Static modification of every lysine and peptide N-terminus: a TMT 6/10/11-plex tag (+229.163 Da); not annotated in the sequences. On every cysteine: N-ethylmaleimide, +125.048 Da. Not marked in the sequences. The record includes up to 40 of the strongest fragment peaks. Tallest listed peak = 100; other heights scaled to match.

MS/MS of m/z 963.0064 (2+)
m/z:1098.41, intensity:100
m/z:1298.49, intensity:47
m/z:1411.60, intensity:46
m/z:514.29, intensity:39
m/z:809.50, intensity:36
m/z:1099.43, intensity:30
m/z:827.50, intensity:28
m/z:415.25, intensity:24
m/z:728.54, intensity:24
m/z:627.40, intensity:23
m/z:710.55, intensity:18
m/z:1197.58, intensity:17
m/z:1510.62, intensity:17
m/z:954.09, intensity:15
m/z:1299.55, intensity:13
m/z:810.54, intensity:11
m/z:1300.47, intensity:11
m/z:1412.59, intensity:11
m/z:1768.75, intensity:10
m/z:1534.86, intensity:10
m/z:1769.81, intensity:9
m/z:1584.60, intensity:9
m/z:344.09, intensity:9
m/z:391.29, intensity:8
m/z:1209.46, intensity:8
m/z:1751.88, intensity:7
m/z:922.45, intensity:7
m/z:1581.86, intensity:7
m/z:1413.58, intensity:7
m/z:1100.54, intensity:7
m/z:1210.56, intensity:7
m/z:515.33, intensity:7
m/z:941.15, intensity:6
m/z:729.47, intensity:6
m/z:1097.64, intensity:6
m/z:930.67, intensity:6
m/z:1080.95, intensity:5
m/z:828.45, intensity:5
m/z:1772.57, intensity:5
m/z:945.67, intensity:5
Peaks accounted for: y3 +SQ[Deamidated]R at 391.29, y9 at 1098.41, y10 +V at 1197.58, y11 +T at 1298.49, y12 +I at 1411.60, y13 +V at 1510.62, y14 +A at 1581.86, b1 +N at 344.09, b2 +A at 415.25, b3 +V at 514.29, b4 +I at 627.40, b5 +T at 728.54, b6 +V at 827.50, b12 at 1534.86, b5-18 at 710.55, b6-18 at 809.50, p-18^2+ at 954.09, b3 isotope at 515.33, b5 isotope at 729.47, b6 isotope at 828.45, y9 isotope at 1099.43, y11 isotope at 1299.55, y12 isotope at 1412.59
Leading candidate: NAVITVPAYFNDSQ[Deamidated]R
Certainty: good, 95%
PTMs: deamidation on Q14
Molecular formula: C83[13C]4H134N21[15N]O27
Calculated mass: 1923.9893 Da
Precursor mass error: +4.6 ppm
Intensity explained: 81%
Bonds covered: 7 of 14

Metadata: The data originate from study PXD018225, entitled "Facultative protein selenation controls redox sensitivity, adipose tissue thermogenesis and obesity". The material is from Mus musculus. The enzyme used for digestion was trypsin. Recorded with CID fragmentation (instrument: LTQ Orbitrap Velos). Fragment m/z values are accurate only to about 0.5.